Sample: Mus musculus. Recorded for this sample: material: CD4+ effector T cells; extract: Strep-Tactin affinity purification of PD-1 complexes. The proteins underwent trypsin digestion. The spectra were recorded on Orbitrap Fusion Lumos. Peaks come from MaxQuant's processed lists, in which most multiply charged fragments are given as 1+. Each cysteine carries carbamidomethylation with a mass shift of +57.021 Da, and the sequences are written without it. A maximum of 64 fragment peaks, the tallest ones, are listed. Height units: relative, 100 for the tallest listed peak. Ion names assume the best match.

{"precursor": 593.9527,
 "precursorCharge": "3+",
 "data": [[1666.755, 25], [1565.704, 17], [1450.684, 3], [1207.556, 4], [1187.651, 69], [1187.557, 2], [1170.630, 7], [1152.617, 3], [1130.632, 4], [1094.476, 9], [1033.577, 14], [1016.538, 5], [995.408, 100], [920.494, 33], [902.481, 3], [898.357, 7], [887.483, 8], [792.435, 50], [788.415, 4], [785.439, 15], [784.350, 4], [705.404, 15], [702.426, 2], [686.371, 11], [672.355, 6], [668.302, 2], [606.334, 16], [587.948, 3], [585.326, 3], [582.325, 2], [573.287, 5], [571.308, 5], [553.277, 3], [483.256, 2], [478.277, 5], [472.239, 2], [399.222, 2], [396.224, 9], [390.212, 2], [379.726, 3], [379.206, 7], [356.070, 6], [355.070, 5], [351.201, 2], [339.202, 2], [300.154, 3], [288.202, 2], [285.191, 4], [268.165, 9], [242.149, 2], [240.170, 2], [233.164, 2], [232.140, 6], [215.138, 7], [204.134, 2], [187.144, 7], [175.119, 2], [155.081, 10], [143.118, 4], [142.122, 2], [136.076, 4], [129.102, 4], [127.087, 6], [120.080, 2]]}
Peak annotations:
y2 +GK	204.13
y3 +W	390.21
y4 +Y	553.28
y5 +D	668.30
y7 +DD	898.36
y8 +P	995.41
y9 +V	1094.48
y10 +L	1207.56
y12 +DK	1450.68
y13 +D	1565.70
y14 +T	1666.76
b2 +LT	215.14
b5 +DDK	573.29
b6 +L	686.37
b7 +V	785.44
y1-H2O	129.10
a2	187.14
parent-H2O^3	587.95
internal-DDKL	472.24
imm. Y	136.08
Possible peptides:
1. LTDDKLVPDDDYWGK (confidence 0.99)
PTMs: none
Molecular formula: C80H118N18O28
Intensity explained: 39%
Bonds covered: 11 of 14
Species: Mus musculus
Observed mass: 1778.836 Da
Stretches of unproven order: D4-K5, G14-K15